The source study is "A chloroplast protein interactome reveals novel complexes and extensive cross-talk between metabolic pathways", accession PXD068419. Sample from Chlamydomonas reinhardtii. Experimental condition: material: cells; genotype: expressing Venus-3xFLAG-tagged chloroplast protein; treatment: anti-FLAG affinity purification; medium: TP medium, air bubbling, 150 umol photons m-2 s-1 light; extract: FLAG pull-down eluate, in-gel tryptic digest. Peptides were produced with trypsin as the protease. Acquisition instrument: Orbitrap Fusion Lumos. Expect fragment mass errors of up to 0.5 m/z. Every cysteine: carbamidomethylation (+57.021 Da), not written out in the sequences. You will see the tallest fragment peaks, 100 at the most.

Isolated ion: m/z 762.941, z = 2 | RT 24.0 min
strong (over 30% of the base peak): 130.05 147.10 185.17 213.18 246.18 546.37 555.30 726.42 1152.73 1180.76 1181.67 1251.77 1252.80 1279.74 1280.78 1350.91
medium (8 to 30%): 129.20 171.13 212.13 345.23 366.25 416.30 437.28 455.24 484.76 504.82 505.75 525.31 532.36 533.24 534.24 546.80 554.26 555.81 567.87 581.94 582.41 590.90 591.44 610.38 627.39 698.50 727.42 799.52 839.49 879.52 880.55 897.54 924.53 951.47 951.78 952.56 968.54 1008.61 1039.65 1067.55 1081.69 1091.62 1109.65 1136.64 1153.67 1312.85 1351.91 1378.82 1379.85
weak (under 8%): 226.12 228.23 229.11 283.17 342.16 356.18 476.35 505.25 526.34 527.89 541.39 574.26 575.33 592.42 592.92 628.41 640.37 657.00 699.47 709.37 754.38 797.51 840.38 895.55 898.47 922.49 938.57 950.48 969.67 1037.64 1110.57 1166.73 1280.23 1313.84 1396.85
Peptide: LVEERVPQGTAVVK [99%]
Elemental formula: C67H117N19O21 | Share of listed intensity explained: 51% | Cleavages seen: 11 of 13 | Protein: Translation initiation factor IF-2, chloroplastic (CHLRE_07g341850v5, A0A2K3DKN2) | Precursor neutral mass: 1523.867 Da
Matched peaks:
129.20: y1-18
147.10: y1
185.17: a2
213.18: b2
228.23: y2-18
246.18: y2
342.16: b3
345.23: y3
416.30: y4
476.35: b8(2+)
504.82: b9(2+)
527.89: y10(2+)
555.30: b10(2+)
574.26: y6
590.90: b11(2+)
610.38: b5-17
627.39: b5
628.41: b5 isotope
640.37: b12(2+)
657.00: y12(2+)
698.50: a6
709.37: b6-17
726.42: b6
727.42: b6 isotope
799.52: y8
951.47: b8
1008.61: b9
1037.64: y10-17
1081.69: a10
1091.62: b10-18
1109.65: b10
1110.57: b10 isotope
1166.73: y11-17
1180.76: b11
1181.67: b11 isotope
1279.74: b12
1312.85: y12
1313.84: y12 isotope
1378.82: b13
1379.85: b13 isotope